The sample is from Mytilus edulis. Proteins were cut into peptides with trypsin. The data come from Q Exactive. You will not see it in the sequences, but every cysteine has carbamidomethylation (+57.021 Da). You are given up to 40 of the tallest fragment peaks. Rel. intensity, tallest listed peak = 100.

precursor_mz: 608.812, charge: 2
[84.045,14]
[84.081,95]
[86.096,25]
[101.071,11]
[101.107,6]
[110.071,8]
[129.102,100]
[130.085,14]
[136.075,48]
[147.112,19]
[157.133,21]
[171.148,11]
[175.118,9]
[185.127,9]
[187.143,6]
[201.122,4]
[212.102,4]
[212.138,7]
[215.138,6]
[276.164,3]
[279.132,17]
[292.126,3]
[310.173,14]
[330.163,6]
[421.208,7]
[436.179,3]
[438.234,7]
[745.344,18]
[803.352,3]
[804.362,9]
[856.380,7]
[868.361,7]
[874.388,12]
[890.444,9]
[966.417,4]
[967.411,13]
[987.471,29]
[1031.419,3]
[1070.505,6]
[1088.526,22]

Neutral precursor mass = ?
Result 1215.609 Da; calc: (m/z − 1.00728) × 2.

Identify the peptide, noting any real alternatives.
KTLESGYQYK
Est. probability: 0.99
Not ruled out: none

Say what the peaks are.
84.045 [imm(E-H2O)], 84.081 [imm(K-NH3)], 86.096 [imm(L/I)], 101.071 [imm(Q)], 101.107 [a1], 129.102 [y1-H2O], 130.085 [y1-NH3], 136.075 [imm(Y)], 147.112 [y1], 212.138 [b2-H2O], 310.173 [y2], 330.163 [int. LES], 421.208 [y3-NH3], 436.179 [int. SGYQ], 438.234 [y3], 745.344 [y6], 856.380 [y7-H2O], 874.388 [y7], 987.471 [y8], 1070.505 [b9], 1088.526 [y9]

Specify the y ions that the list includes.
y1, y2, y3, y6, y7, y8 and y9.

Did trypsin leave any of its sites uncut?
Total missed: 1 (after K1).

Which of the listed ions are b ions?
b9.